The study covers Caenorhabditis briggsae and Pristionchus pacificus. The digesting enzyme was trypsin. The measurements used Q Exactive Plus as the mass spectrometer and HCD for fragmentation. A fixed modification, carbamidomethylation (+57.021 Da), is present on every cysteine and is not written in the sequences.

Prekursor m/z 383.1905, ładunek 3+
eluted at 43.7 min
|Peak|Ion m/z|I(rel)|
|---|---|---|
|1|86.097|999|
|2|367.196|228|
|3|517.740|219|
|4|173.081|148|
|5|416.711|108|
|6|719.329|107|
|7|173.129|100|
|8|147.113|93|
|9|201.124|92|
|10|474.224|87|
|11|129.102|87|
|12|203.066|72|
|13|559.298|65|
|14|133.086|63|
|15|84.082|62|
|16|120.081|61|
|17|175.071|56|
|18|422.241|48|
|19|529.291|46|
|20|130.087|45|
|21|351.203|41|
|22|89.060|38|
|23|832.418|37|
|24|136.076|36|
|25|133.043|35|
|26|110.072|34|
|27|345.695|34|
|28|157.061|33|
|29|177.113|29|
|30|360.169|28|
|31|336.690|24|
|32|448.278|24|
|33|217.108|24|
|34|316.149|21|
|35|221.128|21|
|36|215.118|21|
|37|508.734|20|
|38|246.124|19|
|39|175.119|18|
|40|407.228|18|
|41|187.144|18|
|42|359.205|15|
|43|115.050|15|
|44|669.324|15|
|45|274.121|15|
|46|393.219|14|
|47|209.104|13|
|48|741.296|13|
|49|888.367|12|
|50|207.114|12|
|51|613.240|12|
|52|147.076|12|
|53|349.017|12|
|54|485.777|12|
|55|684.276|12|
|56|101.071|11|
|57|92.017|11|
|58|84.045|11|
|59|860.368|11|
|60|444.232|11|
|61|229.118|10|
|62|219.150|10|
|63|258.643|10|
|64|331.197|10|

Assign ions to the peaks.
147.113 is y1 +K, 351.203 is y3 +GF, 422.241 is y4 +A, 559.298 is y5 +H, 719.329 is y6 +C, 360.169 is y6²⁺, 832.418 is y7 +L, 416.711 is y7²⁺, 474.224 is y8²⁺ +D, 517.740 is y9²⁺ +S, 201.124 is b2 +IS, 316.149 is b3 +D, 129.102 is y1-H2O, 130.087 is y1-NH3, 508.734 is y9-H2O²⁺, 173.129 is a2, 175.071 is int(SD-CO), 203.066 is int(SD), 209.104 is int(HA), 229.118 is int(DL), 274.121 is int(LC), 84.082 is Imm-K-NH3, 86.097 is Imm-L/I, 110.072 is Imm-H, 120.081 is Imm-F, 133.043 is Imm-C(cam)

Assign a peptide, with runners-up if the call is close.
{"ISDLCHAGFK": "99%"}

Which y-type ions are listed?
y1, y3, y4, y5, y6, y7, y8 and y9.

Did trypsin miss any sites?
None were missed.

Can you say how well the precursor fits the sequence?
Compared with the calculated m/z (383.1903), the error amounts to +0.4 ppm.